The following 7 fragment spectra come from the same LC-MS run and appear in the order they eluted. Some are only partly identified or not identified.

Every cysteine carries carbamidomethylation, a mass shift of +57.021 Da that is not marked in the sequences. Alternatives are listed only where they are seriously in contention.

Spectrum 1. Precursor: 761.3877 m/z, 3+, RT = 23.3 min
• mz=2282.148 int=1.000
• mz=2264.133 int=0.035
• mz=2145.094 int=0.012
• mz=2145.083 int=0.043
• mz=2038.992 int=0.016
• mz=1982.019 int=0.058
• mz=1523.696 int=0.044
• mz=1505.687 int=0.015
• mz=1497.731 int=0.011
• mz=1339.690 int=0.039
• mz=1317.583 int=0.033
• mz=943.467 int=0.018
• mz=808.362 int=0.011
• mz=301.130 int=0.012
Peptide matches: {"HYAEDAKKPQSEIDAINQPK": "90%"}
PTMs: none
Monoisotopic mass: 2281.1339 Da
Backbone bonds with an ion: 5 of 19
Labelled peaks: precursor at 2282.148 | y18 at 1982.019 | y19 at 2145.083 | y12 at 1339.690 | b8 at 943.467 | b18 at 2038.992 | b2 at 301.130 | b13 at 1497.731

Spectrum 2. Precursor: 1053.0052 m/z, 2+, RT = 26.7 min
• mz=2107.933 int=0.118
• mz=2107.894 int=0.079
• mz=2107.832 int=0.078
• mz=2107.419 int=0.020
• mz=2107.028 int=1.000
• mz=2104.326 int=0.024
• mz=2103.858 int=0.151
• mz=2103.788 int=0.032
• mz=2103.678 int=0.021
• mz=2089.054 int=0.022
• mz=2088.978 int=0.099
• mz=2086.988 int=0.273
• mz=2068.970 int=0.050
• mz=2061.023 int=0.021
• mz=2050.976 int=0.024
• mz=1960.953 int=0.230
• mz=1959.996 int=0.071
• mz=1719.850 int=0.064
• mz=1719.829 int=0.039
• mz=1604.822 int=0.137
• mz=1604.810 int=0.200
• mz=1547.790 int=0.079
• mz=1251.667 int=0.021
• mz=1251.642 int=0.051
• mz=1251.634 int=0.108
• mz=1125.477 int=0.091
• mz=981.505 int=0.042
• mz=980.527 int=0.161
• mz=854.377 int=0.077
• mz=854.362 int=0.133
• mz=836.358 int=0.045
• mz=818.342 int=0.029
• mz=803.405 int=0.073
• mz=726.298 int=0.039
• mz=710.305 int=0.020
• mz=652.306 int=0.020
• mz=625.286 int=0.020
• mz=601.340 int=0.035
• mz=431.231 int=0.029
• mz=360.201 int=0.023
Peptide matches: {"EQEHMAKFLHMAKDYAR": "60%"}
Labelled peaks: y10 at 1251.634 | b7 at 854.377 | b7-H2O at 836.358 | b6 at 726.298

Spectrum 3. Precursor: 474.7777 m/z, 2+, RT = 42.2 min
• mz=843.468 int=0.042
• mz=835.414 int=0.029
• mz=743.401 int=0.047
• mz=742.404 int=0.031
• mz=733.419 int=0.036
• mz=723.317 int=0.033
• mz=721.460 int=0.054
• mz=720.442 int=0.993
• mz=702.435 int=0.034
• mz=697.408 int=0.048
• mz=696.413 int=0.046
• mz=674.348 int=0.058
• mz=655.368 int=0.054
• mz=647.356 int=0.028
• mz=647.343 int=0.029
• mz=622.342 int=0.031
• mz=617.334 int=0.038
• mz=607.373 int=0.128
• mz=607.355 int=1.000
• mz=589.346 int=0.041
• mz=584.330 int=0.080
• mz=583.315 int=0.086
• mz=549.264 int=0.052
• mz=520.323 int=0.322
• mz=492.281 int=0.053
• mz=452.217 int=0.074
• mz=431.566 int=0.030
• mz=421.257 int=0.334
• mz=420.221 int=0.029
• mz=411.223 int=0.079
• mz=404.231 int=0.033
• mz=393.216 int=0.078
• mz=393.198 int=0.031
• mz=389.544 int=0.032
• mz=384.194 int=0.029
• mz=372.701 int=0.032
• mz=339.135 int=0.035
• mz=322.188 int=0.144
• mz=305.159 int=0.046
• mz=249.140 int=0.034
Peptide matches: {"EVLSVVFR": "99%"}
PTMs: none
Monoisotopic mass: 947.5440 Da
Backbone bonds with an ion: 5 of 7
Labelled peaks: y5 at 607.355 | y6 at 720.442 | y3 at 421.257 | y4 at 520.323 | y2 at 322.188 | b4-H2O at 411.223 | y2-NH3 at 305.159 | y5-H2O at 589.346 | y6-H2O at 702.435 | y3-NH3 at 404.231

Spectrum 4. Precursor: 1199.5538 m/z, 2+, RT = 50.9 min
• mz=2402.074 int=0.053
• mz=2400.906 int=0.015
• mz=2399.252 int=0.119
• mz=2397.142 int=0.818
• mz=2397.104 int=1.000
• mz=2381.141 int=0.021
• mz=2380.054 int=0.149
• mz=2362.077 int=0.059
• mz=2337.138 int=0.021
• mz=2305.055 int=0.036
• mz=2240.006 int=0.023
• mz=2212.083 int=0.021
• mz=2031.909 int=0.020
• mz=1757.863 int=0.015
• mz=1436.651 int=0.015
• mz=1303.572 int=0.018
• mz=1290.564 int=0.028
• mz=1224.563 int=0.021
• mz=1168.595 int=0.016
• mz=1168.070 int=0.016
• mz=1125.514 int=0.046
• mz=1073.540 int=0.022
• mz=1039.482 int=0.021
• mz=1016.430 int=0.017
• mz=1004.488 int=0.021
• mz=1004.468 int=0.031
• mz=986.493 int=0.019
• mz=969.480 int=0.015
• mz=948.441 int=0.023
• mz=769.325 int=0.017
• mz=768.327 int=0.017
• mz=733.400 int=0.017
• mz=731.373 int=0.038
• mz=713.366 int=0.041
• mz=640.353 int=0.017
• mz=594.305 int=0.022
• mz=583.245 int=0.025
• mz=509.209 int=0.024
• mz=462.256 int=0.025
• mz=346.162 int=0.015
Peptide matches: {"SAYNFANTFSAVYDDGNVSDIK": "90%"}
PTMs: none
Monoisotopic mass: 2397.0761 Da
Backbone bonds with an ion: 8 of 21
Labelled peaks: y10 at 1125.514 | b5 at 583.245 | y4 at 462.256 | y20 at 2240.006 | y11 at 1224.563 | b9 at 1016.430 | b7 at 768.327 | b13 at 1436.651

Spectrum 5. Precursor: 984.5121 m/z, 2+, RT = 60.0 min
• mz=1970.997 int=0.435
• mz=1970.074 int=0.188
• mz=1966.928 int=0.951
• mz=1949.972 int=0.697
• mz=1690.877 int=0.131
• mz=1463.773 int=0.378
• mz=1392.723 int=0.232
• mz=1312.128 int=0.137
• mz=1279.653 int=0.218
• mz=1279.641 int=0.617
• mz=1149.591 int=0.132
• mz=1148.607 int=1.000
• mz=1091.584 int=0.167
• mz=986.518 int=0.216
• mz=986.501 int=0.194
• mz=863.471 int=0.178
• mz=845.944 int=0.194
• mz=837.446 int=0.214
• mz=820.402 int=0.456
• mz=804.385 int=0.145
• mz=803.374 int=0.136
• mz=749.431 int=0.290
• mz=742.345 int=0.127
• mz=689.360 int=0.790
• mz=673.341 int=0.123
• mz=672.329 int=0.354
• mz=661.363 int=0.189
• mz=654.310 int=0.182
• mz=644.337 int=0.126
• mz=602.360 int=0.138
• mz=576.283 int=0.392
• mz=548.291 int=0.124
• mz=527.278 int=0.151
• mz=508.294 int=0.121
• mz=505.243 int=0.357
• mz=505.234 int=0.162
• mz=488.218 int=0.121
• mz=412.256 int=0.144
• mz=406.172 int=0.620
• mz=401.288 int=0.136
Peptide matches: {"YNQVALMGDINFSNILR": "50%", "YNQVAIMGDINFSNILR": "50%"}
These differ only by I and L, which have the same mass.
Labelled peaks (top candidate): y10 at 1148.607 | b6 at 689.360 | b3 at 406.172 | y11 at 1279.641 | b7 at 820.402 | b5 at 576.283 | y13 at 1463.773 | b4 at 505.243 | b6-NH3 at 672.329 | y6 at 749.431 | y12 at 1392.723 | y15-NH3++ at 837.446 | y15++ at 845.944 | a6 at 661.363 | y7 at 863.471 | y9 at 1091.584 | internal-QVAL at 412.256 | y5 at 602.360 | y3 at 401.288 | b7-NH3 at 803.374 | y15 at 1690.877 | b4-NH3 at 488.218

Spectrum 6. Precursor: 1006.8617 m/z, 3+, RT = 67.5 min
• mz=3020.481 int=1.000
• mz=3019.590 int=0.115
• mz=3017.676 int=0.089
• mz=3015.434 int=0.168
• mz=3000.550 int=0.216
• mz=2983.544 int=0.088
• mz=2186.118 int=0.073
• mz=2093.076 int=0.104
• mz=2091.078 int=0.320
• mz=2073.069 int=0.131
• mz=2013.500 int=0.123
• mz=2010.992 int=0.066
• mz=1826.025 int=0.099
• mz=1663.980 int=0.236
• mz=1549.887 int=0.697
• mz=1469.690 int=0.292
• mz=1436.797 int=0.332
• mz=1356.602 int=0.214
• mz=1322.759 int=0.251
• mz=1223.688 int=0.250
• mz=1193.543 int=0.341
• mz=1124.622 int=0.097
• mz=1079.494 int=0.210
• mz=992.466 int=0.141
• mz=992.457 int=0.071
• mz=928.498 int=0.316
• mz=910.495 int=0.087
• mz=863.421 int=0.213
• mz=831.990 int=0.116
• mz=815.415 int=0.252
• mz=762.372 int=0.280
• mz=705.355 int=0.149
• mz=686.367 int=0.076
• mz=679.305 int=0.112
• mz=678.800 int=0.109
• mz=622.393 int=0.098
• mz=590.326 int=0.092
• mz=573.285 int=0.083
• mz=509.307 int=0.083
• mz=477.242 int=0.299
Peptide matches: {"VLSDGTIEIPVVVNIIYNSETGDISNTR": "99%"}
PTMs: none
Monoisotopic mass: 3017.5557 Da
Backbone bonds with an ion: 18 of 27
Labelled peaks: b15 at 1549.887 | y11 at 1193.543 | b14 at 1436.797 | y19 at 2091.078 | b9 at 928.498 | y4 at 477.242 | y13 at 1469.690 | y7 at 762.372 | b8 at 815.415 | b13 at 1322.759 | b12 at 1223.688 | y12 at 1356.602 | y8 at 863.421 | y10 at 1079.494 | y6 at 705.355 | y9 at 992.466 | y19-H2O at 2073.069 | y12++ isotope at 679.305 | y12++ at 678.800 | b17 at 1826.025 | internal-PVVVNI at 622.393 | b11 at 1124.622 | y5 at 590.326 | b9-H2O at 910.495 | internal-PVVVN at 509.307 | b6 at 573.285 | b7 at 686.367

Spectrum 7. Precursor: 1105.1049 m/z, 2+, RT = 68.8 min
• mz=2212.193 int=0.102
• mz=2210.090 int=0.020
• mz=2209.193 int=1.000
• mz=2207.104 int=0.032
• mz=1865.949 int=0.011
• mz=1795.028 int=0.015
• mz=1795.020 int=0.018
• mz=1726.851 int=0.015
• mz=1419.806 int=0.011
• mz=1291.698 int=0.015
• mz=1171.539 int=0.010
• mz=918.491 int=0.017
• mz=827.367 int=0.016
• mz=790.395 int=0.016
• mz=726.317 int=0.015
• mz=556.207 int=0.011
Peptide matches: {"LADDYLVKPFQFEELLLR": "60%"}
Labelled peaks: precursor at 2209.193 | y14 at 1795.020 | b8 at 918.491 | b7 at 790.395 | y10 at 1291.698 | y11 at 1419.806

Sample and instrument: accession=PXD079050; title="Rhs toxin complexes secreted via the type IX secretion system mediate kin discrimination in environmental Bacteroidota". Species: Chryseobacterium nematophagum. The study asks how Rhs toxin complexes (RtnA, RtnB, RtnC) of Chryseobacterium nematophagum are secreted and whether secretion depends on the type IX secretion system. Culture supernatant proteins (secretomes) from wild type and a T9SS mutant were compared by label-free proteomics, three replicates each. The sample: material: culture supernatant (secreted proteins); time: overnight culture; extract: TCA precipitation. Peptides were produced with trypsin as the protease. Run on timsTOF HT.